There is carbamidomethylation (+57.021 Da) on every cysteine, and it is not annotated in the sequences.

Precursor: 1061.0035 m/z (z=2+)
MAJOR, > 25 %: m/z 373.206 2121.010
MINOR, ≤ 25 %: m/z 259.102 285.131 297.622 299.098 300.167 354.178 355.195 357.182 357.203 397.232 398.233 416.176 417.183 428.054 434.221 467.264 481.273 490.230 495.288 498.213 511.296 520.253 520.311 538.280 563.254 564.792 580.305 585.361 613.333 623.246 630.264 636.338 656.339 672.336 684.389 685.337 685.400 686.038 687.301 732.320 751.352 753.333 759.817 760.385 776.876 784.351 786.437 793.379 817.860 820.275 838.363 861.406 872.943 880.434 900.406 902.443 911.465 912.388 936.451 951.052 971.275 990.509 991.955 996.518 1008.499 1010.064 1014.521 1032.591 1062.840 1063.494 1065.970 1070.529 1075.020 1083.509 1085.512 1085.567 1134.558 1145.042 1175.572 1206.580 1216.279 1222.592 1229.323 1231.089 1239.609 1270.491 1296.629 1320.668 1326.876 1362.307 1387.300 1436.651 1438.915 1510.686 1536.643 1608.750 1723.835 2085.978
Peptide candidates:
1. FHMVDGNVSGEFTDLVPEK | 0.99
Calculated mass: 2119.9885 Da
Backbone bonds with an ion: 9 of 18
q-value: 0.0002
Organism: Homo sapiens
Observed mass: 2119.992 Da
Order taken from the database: F1-H2, V4-D5, G10-D14, L15-V16, P17-K19
Peaks accounted for:
mz,ion
285.131,b2
355.195,y3-H2O
373.206,y3
416.176,b3
585.361,y5
630.264,b5
687.301,b6
759.817,b14-H2O++
900.406,b8
1134.558,y10
1320.668,y12
1536.643,b14

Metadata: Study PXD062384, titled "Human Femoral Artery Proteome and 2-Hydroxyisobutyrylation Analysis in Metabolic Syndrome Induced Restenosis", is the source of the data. Taxon: Homo sapiens. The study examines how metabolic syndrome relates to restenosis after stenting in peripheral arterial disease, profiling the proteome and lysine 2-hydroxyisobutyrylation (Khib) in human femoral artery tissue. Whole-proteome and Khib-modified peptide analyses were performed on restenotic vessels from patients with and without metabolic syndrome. The protein sample was treated with trypsin for digestion. Data were collected on timsTOF Pro. Processing: isotope clusters collapsed and converted to charge 1; other peaks left as measured.